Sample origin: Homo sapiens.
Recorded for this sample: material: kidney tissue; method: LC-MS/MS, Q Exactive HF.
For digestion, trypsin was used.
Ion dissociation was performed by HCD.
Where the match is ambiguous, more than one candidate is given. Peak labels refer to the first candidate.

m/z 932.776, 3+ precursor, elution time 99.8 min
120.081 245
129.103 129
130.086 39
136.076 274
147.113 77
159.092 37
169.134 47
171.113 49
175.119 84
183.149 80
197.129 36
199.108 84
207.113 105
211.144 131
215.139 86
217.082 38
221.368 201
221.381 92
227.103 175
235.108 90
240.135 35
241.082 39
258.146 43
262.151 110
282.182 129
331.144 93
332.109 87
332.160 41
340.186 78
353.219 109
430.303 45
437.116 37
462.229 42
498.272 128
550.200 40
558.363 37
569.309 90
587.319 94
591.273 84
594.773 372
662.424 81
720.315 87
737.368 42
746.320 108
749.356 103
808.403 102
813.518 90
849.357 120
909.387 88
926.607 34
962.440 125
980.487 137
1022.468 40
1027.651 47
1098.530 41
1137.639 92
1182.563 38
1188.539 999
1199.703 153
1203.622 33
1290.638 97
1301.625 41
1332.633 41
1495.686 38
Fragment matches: 175.12 is y1; 262.15 is y2; 462.23 is y4; 591.27 is y5; 720.32 is y6; 849.36 is y7; 962.44 is y8; 1188.54 is y10; 594.77 is y10^2; 1301.63 is y11; 235.11 is b2; 332.16 is b3; 587.32 is b6; 1332.63 is b12; 1495.69 is b13; 498.27 is b5-H2O; 569.31 is b6-H2O; 207.11 is a2; 169.13 is int PV-CO; 183.15 is int PL-CO; 197.13 is int PV; 199.11 is int PE-CO; 211.14 is int PL; 217.08 is int ES; 227.10 is int PE; 240.14 is int AAP; 282.18 is int PLA; 340.19 is int IPE; 353.22 is int PLAA; 437.12 is int C[+57.0215]M[+15.9949]E; 550.20 is int LC[+57.0215]M[+15.9949]E; 746.32 is int PVLC[+57.0215]M[+15.9949]E; 120.08 is imm. F; 136.08 is imm. Y
Leading candidate: SFPLAAPVLC[+57.0215]M[+15.9949]EYIPELEEEAESR
Posterior probability: 0.99
PTMs: carbamidomethylation on C10 and oxidation on M11 | Chemical formula: C123H190N28O42S2 | Matched intensity: 66% | Backbone bonds with an ion: 13 of 23 | Protein's organism: Homo sapiens | Residues whose order the peaks leave open: S1-F2, L4-A6, P7-E12, P15-E16, A21-E22